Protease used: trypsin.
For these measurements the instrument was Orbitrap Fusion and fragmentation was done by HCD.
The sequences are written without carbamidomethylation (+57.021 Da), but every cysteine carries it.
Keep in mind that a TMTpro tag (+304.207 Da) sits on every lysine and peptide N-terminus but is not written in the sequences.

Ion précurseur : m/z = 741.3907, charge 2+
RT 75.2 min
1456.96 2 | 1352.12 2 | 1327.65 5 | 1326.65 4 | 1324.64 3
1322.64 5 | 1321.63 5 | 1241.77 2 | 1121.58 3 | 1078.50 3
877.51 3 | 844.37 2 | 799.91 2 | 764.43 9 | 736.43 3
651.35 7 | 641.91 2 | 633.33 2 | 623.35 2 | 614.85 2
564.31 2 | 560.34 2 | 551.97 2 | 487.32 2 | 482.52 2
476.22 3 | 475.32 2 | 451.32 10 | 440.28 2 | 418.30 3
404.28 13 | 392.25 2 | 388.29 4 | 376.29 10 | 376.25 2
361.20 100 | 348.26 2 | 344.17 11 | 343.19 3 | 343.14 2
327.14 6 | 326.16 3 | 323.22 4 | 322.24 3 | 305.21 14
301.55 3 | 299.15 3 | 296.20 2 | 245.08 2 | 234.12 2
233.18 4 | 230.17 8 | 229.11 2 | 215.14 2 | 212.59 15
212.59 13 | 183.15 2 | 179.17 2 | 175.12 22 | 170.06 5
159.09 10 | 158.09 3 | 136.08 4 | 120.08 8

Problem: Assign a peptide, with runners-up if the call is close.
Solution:
1. VCSLLEDWR (confidence 0.99)

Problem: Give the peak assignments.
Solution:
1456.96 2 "?" | 1352.12 2 "?" | 1327.65 5 "?" | 1326.65 4 "?" | 1324.64 3 "?"
1322.64 5 "?" | 1321.63 5 "?" | 1241.77 2 "?" | 1121.58 3 "b7" | 1078.50 3 "y8"
877.51 3 "b5" | 844.37 2 "?" | 799.91 2 "?" | 764.43 9 "b4" | 736.43 3 "a4"
651.35 7 "b3" | 641.91 2 "?" | 633.33 2 "b3-H2O" | 623.35 2 "a3" | 614.85 2 "?"
564.31 2 "b2" | 560.34 2 "?" | 551.97 2 "?" | 487.32 2 "?" | 482.52 2 "?"
476.22 3 "y3" | 475.32 2 "?" | 451.32 10 "?" | 440.28 2 "?" | 418.30 3 "?"
404.28 13 "b1" | 392.25 2 "?" | 388.29 4 "?" | 376.29 10 "a1" | 376.25 2 "?"
361.20 100 "y2" | 348.26 2 "?" | 344.17 11 "y2-NH3" | 343.19 3 "y2-H2O" | 343.14 2 "?"
327.14 6 "?" | 326.16 3 "?" | 323.22 4 "?" | 322.24 3 "?" | 305.21 14 "whole tag"
301.55 3 "?" | 299.15 3 "?" | 296.20 2 "?" | 245.08 2 "ED internal" | 234.12 2 "?"
233.18 4 "?" | 230.17 8 "?" | 229.11 2 "?" | 215.14 2 "?" | 212.59 15 "?"
212.59 13 "?" | 183.15 2 "?" | 179.17 2 "?" | 175.12 22 "y1" | 170.06 5 "?"
159.09 10 "imm W" | 158.09 3 "y1-NH3" | 136.08 4 "?" | 120.08 8 "?"

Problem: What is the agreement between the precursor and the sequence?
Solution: Against the calculated m/z of 741.3907, the error is 0.0 ppm.

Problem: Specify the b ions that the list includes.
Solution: b1, b2, b3, b4, b5 and b7.

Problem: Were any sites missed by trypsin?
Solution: No missed cleavages.

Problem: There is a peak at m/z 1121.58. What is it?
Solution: The peak at m/z 1121.58 is assigned to b7, which represents the first 7 residues (VCSLLED), charge 1+.